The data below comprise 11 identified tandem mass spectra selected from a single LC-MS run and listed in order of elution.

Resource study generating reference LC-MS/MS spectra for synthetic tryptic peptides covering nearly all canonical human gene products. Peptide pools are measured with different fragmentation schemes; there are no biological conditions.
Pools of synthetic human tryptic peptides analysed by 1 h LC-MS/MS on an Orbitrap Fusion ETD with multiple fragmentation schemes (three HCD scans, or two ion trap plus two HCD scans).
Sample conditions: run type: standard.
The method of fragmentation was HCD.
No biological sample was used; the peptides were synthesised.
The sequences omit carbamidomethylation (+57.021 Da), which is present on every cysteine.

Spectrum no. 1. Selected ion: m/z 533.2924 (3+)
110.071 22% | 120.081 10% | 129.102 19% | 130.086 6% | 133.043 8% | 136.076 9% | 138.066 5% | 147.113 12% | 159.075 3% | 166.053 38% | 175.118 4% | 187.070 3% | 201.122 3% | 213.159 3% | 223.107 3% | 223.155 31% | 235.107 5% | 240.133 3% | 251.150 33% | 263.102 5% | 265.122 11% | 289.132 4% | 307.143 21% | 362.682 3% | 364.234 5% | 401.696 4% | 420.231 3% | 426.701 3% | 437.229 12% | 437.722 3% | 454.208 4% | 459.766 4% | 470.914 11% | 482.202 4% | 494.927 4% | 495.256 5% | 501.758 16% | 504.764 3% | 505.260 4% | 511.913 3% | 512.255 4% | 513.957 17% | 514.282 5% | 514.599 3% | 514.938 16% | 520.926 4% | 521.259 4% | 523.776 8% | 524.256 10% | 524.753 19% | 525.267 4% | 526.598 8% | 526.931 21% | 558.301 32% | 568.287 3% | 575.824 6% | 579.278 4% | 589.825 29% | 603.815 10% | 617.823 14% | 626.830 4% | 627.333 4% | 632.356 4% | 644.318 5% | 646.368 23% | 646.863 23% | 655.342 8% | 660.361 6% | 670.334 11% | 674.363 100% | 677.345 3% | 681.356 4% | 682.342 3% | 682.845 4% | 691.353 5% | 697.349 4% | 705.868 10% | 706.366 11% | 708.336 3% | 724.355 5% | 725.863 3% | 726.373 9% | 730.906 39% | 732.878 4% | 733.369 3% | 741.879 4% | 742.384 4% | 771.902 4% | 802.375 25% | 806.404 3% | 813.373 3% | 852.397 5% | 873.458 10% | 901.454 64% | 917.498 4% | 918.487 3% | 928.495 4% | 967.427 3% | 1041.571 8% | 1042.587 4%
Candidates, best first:
* HIIVQRGGGPYICK: 0.99
Peak annotations: 110.071 imm H | 129.102 y1-H2O | 130.086 y1-NH3 | 133.043 imm C(cam) | 136.076 imm Y | 147.113 y1 | 223.155 a2 | 251.150 b2 | 289.132 y2-H2O | 307.143 y2 | 364.234 b3 | 420.231 y3 | 459.766 b9²⁺ | 568.287 y10²⁺ | 589.825 b11²⁺ | 617.823 y11²⁺ | 646.368 b12²⁺ | 646.863 b12²⁺ iso1 | 674.363 y12²⁺ | 730.906 y13²⁺

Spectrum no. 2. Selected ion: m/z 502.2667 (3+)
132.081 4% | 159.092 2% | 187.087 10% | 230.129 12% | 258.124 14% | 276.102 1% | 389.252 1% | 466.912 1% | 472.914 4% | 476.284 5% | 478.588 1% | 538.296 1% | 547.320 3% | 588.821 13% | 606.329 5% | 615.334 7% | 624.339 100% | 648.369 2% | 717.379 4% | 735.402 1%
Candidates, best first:
* AWATRSPSTASLTR: 0.99
Peak annotations: 159.092 imm W | 230.129 a2 | 258.124 b2 | 389.252 y3 | 476.284 y4 | 478.588 y13³⁺ | 538.296 y10²⁺ | 547.320 y5 | 588.821 y11²⁺ | 615.334 y12-H2O²⁺ | 624.339 y12²⁺ | 648.369 y6 | 717.379 y13²⁺ | 735.402 y7

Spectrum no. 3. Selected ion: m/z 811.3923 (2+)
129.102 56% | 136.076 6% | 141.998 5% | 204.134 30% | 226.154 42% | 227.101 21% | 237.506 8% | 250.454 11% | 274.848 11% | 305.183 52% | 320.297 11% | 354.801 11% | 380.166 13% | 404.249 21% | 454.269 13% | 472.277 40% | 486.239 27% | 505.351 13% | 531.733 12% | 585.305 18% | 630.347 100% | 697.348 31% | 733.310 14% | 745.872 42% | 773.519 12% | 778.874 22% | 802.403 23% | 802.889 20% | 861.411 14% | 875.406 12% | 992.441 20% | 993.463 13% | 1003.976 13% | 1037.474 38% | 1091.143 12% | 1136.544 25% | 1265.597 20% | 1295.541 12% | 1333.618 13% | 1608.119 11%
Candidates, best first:
* MPKEVYEDPEVTGK: 0.99
Peak annotations: 129.102 y1-H2O | 136.076 imm Y | 204.134 y2 | 226.154 internal PK | 227.101 internal PE | 305.183 y3 | 404.249 y4 | 454.269 internal PKEV | 486.239 b4 | 585.305 b5 | 630.347 y6 | 697.348 y12²⁺ | 745.872 y13²⁺ | 802.889 p-NH3²⁺ | 992.441 b8 | 1037.474 y9 | 1136.544 y10 | 1265.597 y11

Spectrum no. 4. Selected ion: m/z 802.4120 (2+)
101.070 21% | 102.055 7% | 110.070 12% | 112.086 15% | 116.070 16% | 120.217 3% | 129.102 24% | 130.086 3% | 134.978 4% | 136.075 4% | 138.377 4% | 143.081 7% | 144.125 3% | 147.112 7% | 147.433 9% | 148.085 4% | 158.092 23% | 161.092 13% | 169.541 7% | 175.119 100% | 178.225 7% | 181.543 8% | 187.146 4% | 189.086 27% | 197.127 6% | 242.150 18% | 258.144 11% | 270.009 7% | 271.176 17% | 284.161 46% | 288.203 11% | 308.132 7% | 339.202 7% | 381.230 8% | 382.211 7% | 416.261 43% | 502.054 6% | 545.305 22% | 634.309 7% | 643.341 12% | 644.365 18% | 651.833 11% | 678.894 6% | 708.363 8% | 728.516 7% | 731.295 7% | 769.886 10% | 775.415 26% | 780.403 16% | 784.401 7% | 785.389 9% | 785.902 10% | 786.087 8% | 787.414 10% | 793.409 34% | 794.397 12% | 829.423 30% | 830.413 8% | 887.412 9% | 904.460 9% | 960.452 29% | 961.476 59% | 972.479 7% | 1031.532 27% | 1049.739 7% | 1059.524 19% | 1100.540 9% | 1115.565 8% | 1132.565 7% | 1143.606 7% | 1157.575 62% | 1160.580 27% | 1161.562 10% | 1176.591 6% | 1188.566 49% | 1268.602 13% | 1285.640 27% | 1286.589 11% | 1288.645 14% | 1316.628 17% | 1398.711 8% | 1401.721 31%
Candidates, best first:
* STLQGRGEMVEQLR: 0.99
Peak annotations: 101.070 imm Q | 102.055 imm E | 112.086 imm R-NH3 | 158.092 y1-NH3 | 161.092 a2 | 175.119 y1 | 189.086 b2 | 242.150 internal LQ | 271.176 y2-NH3 | 284.161 b3-H2O | 288.203 y2 | 416.261 y3 | 545.305 y4 | 644.365 y5 | 651.833 y11²⁺ | 775.415 y6 | 793.409 p-H2O²⁺ | 829.423 b8 | 904.460 y7 | 960.452 b9 | 961.476 y8 | 1031.532 a10 | 1059.524 b10 | 1100.540 y9-NH3 | 1157.575 y10-NH3 | 1160.580 a11 | 1188.566 b11 | 1285.640 y11-NH3 | 1316.628 b12 | 1398.711 y12-NH3

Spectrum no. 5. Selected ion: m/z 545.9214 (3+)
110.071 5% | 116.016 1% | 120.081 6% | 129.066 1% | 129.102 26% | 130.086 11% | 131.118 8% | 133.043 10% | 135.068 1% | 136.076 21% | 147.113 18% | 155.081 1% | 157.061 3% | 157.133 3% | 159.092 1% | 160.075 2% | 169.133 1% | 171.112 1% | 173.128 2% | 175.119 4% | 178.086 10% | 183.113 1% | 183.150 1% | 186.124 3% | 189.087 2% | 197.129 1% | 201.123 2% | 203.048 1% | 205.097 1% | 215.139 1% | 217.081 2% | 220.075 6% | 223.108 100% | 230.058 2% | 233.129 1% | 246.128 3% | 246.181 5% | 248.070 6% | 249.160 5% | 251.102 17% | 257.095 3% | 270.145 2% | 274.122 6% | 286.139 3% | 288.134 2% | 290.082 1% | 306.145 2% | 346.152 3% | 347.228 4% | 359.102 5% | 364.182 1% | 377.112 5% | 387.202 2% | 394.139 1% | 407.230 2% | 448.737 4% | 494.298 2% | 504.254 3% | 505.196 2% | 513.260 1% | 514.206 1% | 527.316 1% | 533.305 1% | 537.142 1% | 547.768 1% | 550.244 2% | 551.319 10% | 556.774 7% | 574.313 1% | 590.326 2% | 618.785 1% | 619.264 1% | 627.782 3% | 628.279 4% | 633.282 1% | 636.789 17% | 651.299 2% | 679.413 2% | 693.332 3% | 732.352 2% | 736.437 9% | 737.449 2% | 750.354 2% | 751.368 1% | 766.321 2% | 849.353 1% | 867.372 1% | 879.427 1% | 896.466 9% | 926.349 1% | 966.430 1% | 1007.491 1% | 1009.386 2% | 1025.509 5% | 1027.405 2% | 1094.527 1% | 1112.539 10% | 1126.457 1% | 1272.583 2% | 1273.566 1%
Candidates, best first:
* SYICSECGKGFTVK: 0.99
Peak annotations: 120.081 imm F | 129.102 y1-H2O | 130.086 y1-NH3 | 133.043 imm C(cam) | 136.076 imm Y | 147.113 y1 | 173.128 internal TV-CO | 183.113 internal TV-H2O | 186.124 internal GK | 189.087 internal SE-CO | 201.123 internal TV | 205.097 internal GF | 217.081 internal SE | 220.075 internal CS-CO | 223.108 a2 | 230.058 internal CS-H2O | 246.128 internal IC-CO | 246.181 y2 | 248.070 internal CS | 251.102 b2 | 274.122 internal IC | 288.134 internal GFT-H2O | 290.082 internal EC | 306.145 internal GFT | 346.152 internal CGK | 347.228 y3 | 359.102 internal CSE-H2O | 364.182 b3 | 377.112 internal CSE | 448.737 y8²⁺ | 494.298 y4 | 504.254 y9-H2O²⁺ | 513.260 y9²⁺ | 533.305 y5-H2O | 537.142 internal CSEC | 547.768 y10-H2O²⁺ | 551.319 y5 | 556.774 y10²⁺ | 627.782 y11-H2O²⁺ | 628.279 y11-NH3²⁺ | 636.789 y11²⁺ | 679.413 y6 | 693.332 y12²⁺ | 736.437 y7 | 896.466 y8 | 1007.491 y9-H2O | 1025.509 y9 | 1094.527 y10-H2O | 1112.539 y10 | 1272.583 y11

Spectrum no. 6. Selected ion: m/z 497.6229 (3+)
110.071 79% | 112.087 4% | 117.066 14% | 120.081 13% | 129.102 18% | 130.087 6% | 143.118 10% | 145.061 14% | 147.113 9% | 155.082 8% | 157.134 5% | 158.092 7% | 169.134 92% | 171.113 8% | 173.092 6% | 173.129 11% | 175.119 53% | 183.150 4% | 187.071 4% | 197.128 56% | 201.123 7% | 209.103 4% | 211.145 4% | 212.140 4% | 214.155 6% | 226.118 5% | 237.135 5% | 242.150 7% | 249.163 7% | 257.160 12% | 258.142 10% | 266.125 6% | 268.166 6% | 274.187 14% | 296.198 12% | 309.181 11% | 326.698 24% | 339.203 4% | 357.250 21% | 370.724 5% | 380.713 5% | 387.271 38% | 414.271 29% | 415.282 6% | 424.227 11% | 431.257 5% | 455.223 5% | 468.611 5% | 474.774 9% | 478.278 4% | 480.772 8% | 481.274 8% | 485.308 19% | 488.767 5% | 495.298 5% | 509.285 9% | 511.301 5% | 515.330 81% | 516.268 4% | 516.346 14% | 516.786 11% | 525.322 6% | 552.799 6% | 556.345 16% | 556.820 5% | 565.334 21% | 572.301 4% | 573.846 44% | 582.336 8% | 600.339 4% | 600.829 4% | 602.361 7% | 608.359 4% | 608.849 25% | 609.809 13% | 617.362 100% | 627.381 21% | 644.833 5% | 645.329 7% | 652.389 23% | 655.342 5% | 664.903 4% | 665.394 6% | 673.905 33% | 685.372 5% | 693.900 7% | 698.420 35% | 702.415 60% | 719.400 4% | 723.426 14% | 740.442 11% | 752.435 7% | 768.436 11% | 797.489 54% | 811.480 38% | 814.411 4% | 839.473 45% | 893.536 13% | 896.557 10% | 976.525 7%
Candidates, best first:
* SGLSPRGLAHQIVR: 0.99
Peak annotations: 110.071 imm H | 112.087 imm R-NH3 | 117.066 a2 | 143.118 internal GL-CO | 145.061 b2 | 158.092 y1-NH3 | 171.113 internal GL | 173.129 internal LS-CO | 175.119 y1 | 201.123 internal LS | 209.103 internal AH | 214.155 internal QI-CO | 242.150 internal QI | 257.160 y2-NH3 | 258.142 b3 | 266.125 internal HQ | 274.187 y2 | 326.698 y5²⁺ | 387.271 y3 | 468.611 y13³⁺ | 478.278 internal HQIV | 488.767 b10²⁺ | 515.330 y4 | 525.322 y9²⁺ | 552.799 b11²⁺ | 565.334 y10-NH3²⁺ | 573.846 y10²⁺ | 600.339 b12-H2O²⁺ | 600.829 b12-NH3²⁺ | 608.359 y11-H2O²⁺ | 608.849 y11-NH3²⁺ | 617.362 y11²⁺ | 652.389 y5 | 664.903 y12-H2O²⁺ | 665.394 y12-NH3²⁺ | 673.905 y12²⁺ | 693.900 y13-NH3²⁺ | 702.415 y13²⁺ | 723.426 y6 | 740.442 a8 | 768.436 b8 | 811.480 a9 | 839.473 b9 | 893.536 y8 | 976.525 b10

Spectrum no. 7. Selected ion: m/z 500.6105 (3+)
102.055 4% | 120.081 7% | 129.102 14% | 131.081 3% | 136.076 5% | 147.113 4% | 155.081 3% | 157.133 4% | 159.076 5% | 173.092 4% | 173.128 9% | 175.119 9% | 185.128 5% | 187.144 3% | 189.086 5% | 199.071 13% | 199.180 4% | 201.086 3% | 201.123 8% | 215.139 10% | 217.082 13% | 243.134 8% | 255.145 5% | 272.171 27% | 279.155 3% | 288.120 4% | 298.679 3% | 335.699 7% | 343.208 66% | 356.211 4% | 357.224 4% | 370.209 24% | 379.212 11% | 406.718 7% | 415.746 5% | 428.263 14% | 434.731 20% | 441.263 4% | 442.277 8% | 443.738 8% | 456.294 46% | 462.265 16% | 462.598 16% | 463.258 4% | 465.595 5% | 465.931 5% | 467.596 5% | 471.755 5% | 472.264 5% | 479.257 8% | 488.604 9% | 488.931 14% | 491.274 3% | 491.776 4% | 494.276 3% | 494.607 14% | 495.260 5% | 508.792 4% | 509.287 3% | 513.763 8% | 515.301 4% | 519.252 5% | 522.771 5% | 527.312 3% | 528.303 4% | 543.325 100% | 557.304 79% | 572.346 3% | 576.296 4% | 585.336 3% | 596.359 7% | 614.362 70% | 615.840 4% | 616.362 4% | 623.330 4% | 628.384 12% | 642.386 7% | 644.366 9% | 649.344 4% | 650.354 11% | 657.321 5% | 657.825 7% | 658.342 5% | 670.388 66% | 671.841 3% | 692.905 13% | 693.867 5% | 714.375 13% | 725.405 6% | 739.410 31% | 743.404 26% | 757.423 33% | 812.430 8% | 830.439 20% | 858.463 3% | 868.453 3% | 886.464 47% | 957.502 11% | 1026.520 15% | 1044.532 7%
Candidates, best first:
* RSLAELSEASLAPR: 0.99
Peak annotations: 102.055 imm E | 131.081 internal AS-CO | 157.133 internal LA-CO | 159.076 internal AS | 173.092 internal AE-CO | 173.128 internal SL-CO | 175.119 y1 | 185.128 internal LA | 189.086 internal SE-CO | 199.071 internal SE-H2O | 201.086 internal AE | 201.123 internal SL | 215.139 internal EL-CO | 217.082 internal SE | 243.134 internal EL | 255.145 y2-NH3 | 272.171 y2 | 279.155 b5²⁺ | 288.120 internal SEA | 298.679 y6-H2O²⁺ | 335.699 b6²⁺ | 343.208 y3 | 357.224 b3 | 370.209 b7-H2O²⁺ | 379.212 b7²⁺ | 406.718 y8-H2O²⁺ | 428.263 b4 | 434.731 b8-H2O²⁺ | 443.738 b8²⁺ | 456.294 y4 | 463.258 y9-H2O²⁺ | 472.264 y9²⁺ | 479.257 b9²⁺ | 494.607 p-H2O³⁺ | 513.763 b10-H2O²⁺ | 522.771 b10²⁺ | 543.325 y5 | 557.304 b5 | 596.359 y6-H2O | 614.362 y6 | 670.388 b6 | 739.410 b7-H2O | 743.404 y7 | 757.423 b7 | 812.430 y8-H2O | 830.439 y8 | 858.463 a8 | 868.453 b8-H2O | 886.464 b8 | 957.502 b9 | 1026.520 b10-H2O | 1044.532 b10

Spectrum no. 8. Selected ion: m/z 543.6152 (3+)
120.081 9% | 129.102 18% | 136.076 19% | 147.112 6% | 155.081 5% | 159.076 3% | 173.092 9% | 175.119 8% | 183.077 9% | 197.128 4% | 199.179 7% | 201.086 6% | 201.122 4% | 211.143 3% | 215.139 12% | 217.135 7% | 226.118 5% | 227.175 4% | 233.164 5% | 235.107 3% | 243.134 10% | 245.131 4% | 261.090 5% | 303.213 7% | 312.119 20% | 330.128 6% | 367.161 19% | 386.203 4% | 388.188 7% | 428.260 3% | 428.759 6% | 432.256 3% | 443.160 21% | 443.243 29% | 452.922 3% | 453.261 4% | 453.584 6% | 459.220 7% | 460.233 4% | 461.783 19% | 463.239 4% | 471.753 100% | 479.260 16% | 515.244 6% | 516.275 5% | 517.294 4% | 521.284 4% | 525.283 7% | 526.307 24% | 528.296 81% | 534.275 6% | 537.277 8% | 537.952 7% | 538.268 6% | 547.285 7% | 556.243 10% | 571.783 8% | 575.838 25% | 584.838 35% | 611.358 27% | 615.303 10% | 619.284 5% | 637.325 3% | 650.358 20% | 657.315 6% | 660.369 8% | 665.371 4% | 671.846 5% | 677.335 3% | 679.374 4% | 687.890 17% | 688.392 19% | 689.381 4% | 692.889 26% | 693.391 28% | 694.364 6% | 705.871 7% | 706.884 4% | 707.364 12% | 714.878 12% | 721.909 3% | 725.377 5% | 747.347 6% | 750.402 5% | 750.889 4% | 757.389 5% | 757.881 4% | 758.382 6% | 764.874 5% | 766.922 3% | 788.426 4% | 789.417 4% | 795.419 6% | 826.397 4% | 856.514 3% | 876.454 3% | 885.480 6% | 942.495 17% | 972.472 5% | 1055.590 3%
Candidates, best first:
* EAEMLIGPQLDEKR: 0.99
Peak annotations: 155.081 internal GP | 173.092 a2 | 175.119 y1 | 183.077 b2-H2O | 199.179 internal LI-CO | 201.086 b2 | 217.135 internal ML-CO | 226.118 internal PQ | 227.175 internal LI | 245.131 internal ML | 261.090 internal EM | 303.213 y2 | 312.119 b3-H2O | 330.128 b3 | 386.203 y6-NH3²⁺ | 432.256 y3 | 443.160 b4-H2O | 443.243 y7²⁺ | 463.239 y8-NH3²⁺ | 471.753 y8²⁺ | 528.296 y9²⁺ | 547.285 y4 | 556.243 b5-H2O | 575.838 y10-H2O²⁺ | 584.838 y10²⁺ | 650.358 y11²⁺ | 660.369 y5 | 705.871 y12-H2O²⁺ | 714.878 y12²⁺ | 750.402 y13²⁺ | 788.426 y6 | 885.480 y7 | 942.495 y8 | 1055.590 y9

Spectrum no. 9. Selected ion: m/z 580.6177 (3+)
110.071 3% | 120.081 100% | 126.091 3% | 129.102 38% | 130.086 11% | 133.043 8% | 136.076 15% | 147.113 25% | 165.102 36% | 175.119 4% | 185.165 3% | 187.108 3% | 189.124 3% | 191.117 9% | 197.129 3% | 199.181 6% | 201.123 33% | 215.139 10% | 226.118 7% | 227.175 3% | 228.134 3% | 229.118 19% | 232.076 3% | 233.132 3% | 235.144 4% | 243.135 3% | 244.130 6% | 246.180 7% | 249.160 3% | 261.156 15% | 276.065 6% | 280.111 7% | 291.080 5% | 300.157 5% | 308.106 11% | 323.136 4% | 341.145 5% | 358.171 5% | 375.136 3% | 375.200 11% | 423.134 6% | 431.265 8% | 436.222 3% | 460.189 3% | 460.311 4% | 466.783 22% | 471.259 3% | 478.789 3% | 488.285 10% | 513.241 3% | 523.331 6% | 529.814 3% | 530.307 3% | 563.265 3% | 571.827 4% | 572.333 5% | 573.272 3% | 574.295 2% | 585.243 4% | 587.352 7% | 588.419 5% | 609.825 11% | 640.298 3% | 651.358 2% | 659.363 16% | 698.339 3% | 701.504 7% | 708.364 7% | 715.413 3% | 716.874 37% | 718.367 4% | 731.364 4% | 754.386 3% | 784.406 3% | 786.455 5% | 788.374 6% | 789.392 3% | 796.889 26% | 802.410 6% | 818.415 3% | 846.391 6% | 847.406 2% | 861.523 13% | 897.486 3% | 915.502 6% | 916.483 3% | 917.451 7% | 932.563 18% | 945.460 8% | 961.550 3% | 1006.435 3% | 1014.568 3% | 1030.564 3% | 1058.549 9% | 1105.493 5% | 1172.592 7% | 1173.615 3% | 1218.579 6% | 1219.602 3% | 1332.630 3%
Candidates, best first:
* FCDVCARMIVLNNK: 0.99
Peak annotations: 120.081 imm F | 129.102 y1-H2O | 130.086 y1-NH3 | 133.043 imm C(cam) | 147.113 y1 | 244.130 y2-NH3 | 261.156 y2 | 280.111 a2 | 308.106 b2 | 358.171 y3-NH3 | 375.136 internal CDV | 375.200 y3 | 423.134 b3 | 471.259 y4-NH3 | 488.285 y4 | 529.814 y9²⁺ | 587.352 y5 | 609.825 y10²⁺ | 659.363 y11²⁺ | 708.364 y12-NH3²⁺ | 716.874 y12²⁺ | 788.374 b13-H2O²⁺ | 796.889 y13²⁺

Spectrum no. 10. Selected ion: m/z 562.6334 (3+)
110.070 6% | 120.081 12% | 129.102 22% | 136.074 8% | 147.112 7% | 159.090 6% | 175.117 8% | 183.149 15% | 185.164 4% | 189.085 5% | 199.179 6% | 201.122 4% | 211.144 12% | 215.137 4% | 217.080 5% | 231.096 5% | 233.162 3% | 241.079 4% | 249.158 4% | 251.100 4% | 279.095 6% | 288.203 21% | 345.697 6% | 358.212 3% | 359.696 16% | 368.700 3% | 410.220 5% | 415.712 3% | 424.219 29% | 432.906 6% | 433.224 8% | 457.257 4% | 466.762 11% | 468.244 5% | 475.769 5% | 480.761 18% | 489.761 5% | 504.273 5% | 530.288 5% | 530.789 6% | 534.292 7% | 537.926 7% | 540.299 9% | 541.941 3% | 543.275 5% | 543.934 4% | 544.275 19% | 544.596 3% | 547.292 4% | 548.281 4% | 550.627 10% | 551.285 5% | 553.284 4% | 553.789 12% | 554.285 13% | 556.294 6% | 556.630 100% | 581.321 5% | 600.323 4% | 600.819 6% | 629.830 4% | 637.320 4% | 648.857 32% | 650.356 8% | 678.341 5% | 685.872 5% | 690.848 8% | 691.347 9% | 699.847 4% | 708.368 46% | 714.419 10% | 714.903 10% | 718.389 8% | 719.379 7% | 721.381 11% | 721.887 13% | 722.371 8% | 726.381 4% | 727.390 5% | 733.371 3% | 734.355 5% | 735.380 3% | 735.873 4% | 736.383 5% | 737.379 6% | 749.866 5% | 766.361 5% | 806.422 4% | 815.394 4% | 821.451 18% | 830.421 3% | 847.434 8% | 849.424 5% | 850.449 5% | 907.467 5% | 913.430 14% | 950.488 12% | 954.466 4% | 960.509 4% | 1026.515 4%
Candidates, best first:
* EEKVLHELFGTDIR: 0.99
Peak annotations: 110.070 imm H | 120.081 imm F | 175.117 y1 | 189.085 internal TD-CO | 217.080 internal TD | 231.096 a2 | 241.079 b2-H2O | 288.203 y2 | 359.696 b6-H2O²⁺ | 368.700 b6²⁺ | 424.219 b7-H2O²⁺ | 433.224 b7²⁺ | 468.244 b4-H2O | 480.761 b8-H2O²⁺ | 489.761 b8²⁺ | 504.273 y4 | 543.275 y5-H2O | 544.275 y9²⁺ | 554.285 b9-H2O²⁺ | 556.630 p-H2O³⁺ | 581.321 b5-H2O | 600.819 y10²⁺ | 650.356 y11²⁺ | 690.848 b12-H2O²⁺ | 691.347 y6-NH3 | 699.847 b12²⁺ | 708.368 y6 | 718.389 b6-H2O | 719.379 b6-NH3 | 736.383 b6 | 821.451 y7 | 847.434 b7-H2O | 950.488 y8 | 960.509 b8-H2O

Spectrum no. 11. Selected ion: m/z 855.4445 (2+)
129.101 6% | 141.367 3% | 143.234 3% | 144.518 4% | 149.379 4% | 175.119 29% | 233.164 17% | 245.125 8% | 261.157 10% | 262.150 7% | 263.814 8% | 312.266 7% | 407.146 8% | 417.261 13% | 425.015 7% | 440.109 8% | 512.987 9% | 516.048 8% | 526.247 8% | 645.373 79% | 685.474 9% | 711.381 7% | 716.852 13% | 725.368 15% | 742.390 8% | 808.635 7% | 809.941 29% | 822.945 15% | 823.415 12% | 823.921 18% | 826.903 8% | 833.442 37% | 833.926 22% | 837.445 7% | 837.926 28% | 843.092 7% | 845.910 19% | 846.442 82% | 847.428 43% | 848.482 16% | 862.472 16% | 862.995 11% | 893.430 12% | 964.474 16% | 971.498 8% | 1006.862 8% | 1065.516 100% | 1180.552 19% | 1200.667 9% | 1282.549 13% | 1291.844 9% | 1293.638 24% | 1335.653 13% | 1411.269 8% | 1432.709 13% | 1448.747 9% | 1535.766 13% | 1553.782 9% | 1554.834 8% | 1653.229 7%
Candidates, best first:
* FIRIDTACVCVLSR: 0.99
Peak annotations: 175.119 y1 | 233.164 a2 | 245.125 y2-NH3 | 261.157 b2 | 262.150 y2 | 417.261 b3 | 645.373 b5 | 716.852 y12-NH3²⁺ | 725.368 y12²⁺ | 846.442 p-H2O²⁺ | 893.430 y7 | 964.474 y8 | 1065.516 y9 | 1180.552 y10 | 1293.638 y11 | 1335.653 b11 | 1432.709 y12-NH3 | 1448.747 b12 | 1535.766 b13